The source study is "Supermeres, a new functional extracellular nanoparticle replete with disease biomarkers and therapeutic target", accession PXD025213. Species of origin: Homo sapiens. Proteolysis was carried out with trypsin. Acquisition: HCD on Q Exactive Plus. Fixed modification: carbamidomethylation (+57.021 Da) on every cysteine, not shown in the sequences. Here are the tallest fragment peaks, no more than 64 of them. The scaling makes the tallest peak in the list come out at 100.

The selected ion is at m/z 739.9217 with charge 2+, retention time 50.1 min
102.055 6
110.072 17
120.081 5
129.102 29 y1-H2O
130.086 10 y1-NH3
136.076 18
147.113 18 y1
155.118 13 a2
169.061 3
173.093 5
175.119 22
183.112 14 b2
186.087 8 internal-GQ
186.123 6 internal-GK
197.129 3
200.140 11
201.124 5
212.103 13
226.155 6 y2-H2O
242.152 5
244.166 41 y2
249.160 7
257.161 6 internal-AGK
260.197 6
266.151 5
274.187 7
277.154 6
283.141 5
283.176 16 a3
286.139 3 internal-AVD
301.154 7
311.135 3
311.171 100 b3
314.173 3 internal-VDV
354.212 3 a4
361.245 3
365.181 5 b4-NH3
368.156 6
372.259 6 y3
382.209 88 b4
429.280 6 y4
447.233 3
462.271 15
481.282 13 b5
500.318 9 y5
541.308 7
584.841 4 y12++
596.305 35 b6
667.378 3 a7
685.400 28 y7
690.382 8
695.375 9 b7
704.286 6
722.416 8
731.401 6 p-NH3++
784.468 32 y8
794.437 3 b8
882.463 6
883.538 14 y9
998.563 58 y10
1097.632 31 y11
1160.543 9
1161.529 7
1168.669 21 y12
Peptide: [Delta:H(2)C(2)]-VGQAVDVVGQAGKPK
Confidence in the match: fairly high, 85%
Other possibilities: anything else (very low, 15%)
Modified residues: an acetaldehyde adduct on the N-terminus | Matched intensity: 73% | Backbone bonds with an ion: 12 of 14 | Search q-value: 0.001 | Observed mass: 1477.829 Da | Order not fixed by the main ion series: V1-G2, G9-Q10